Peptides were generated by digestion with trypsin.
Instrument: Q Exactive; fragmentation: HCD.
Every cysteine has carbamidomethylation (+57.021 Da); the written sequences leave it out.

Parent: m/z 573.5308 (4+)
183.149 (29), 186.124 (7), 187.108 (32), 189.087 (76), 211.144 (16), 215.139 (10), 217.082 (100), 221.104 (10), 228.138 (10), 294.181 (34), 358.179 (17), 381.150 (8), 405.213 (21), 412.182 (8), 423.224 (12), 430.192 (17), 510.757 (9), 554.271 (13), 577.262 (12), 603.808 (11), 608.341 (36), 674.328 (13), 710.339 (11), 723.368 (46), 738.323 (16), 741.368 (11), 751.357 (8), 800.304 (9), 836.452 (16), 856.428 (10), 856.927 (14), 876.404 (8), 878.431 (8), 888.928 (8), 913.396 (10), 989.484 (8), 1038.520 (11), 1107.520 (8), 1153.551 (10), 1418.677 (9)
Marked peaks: none made
Peptide call: no confident match
Observed mass: 2290.094 Da